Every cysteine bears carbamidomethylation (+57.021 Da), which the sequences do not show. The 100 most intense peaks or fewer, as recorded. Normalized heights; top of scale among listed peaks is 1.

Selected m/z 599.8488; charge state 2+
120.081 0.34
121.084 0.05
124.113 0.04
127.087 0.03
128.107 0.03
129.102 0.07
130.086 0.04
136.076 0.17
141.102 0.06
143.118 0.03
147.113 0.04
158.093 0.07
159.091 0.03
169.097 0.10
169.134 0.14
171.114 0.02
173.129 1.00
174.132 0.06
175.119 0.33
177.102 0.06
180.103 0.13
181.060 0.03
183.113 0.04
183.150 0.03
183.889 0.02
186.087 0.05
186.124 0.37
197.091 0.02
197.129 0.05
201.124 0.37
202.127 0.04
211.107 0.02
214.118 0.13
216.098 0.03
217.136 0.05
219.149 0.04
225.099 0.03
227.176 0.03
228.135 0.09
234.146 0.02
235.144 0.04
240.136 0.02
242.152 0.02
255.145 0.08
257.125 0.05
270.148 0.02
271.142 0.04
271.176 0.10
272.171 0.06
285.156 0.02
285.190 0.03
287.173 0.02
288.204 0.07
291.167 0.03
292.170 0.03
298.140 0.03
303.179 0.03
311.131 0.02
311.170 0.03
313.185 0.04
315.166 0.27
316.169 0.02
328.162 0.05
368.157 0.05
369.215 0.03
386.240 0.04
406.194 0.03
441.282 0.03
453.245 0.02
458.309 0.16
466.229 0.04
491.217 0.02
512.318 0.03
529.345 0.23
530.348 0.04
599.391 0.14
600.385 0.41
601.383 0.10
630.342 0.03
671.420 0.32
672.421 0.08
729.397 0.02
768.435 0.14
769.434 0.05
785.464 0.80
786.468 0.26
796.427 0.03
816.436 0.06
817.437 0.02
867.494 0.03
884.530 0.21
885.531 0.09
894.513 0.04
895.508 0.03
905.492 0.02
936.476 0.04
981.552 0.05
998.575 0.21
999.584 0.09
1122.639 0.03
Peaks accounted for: y1 at 175.119; y2 at 288.204; y4 at 458.309; y5 at 529.345; y7 at 671.420; y8 at 785.464; y9 at 884.530; y10 at 998.575; b2 at 201.124; b3 at 315.166; y1-NH3 at 158.093; y2-NH3 at 271.176; y4-NH3 at 441.282; y5-NH3 at 512.318; y8-NH3 at 768.435; y10-NH3 at 981.552; b2-H2O at 183.113; b3-NH3 at 298.140; a2 at 173.129; a3 at 287.173; int(GI-CO) at 143.118; int(GI) at 171.114; int(NA) at 186.087; int(NV-CO) at 186.124; int(NV) at 214.118; int(IL) at 227.176; int(LN) at 228.135; int(AGI) at 242.152; int(NAA) at 257.125; int(AAAG) at 271.142; int(VNA) at 285.156; int(AAGI) at 313.185; int(NVN) at 328.162; a2 iso1 at 174.132; b2 iso1 at 202.127; b3 iso1 at 316.169; y5 iso1 at 530.348; y7 iso1 at 672.421; y8-NH3 iso1 at 769.434; y8 iso1 at 786.468; y9 iso1 at 885.531; y10 iso1 at 999.584
Possible identities:
1. SLNVNAAAGILR (99%)
Chemical formula: C51H91N17O16
Monoisotopic mass: 1197.6830 Da
Matched intensity: 65%
Cleavages seen: 8 of 11
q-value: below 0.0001
Species: Proteus mirabilis
Measured neutral mass: 1197.683 Da
Order not shown by the fragments: S1-L2, G9-I10

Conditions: Species listed for the study: Candida albicans and Proteus mirabilis HI4320. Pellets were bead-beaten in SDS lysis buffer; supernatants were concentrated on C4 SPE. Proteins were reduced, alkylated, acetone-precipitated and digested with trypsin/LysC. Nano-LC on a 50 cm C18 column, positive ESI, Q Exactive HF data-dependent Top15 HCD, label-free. Sample conditions: strain: HI4320; medium: KBM cell culture medium; treatment: none (unconditioned medium); time: 5 h. Proteins were subjected to digestion with trypsin. Instrument for these spectra: Q Exactive HF.